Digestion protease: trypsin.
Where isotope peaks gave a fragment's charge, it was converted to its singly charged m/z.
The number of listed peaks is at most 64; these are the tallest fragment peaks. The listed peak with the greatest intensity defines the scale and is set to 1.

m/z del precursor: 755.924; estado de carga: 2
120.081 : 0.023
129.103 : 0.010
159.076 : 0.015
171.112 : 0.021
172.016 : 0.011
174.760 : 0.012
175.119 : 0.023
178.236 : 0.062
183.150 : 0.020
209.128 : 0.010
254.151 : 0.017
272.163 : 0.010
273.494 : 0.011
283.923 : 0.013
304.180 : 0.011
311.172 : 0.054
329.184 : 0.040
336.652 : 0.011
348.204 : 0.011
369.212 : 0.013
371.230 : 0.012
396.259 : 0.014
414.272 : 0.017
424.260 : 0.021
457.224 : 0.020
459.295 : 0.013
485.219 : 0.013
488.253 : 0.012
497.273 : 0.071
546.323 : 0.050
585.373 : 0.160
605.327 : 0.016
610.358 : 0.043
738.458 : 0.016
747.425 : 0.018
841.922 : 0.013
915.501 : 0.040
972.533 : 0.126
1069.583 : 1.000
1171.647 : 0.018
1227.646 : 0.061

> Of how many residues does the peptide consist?
15 residues in total.

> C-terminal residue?
Arginine, i.e. R.

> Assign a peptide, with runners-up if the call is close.
- LGLGTPGC(+57.02)GLPISLR (confidence 99%)

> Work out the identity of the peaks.
175.12 [y1 +R], 585.37 [y5], 915.50 [y8 +C(+57.02)GL], 972.53 [y9 +G], 1069.58 [y10 +P], 1227.65 [y12 +GT], 171.11 [b2 +LG], 738.46 [y7-NH3], 605.33 [y12-H2O²⁺], 424.26 [b5-H2O], 159.08 [int. GT], 329.18 [int. GLGT], 369.21 [int. LGTP], 485.22 [int. PGC(+57.02)GL]

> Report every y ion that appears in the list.
y1, y5, y8, y9, y10 and y12.

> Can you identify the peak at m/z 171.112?
The peak at m/z 171.112 comes from b2, that is, the first 2 residues (LG), charge 1+.

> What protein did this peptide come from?
Phosphatidylinositide phosphatase SAC2-like isoform X1 (LOC113494878, A0A7E5VLN7, Trichoplusia ni), residues 514 to 528; number of other genes with the same peptide: 1.

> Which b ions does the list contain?
b2.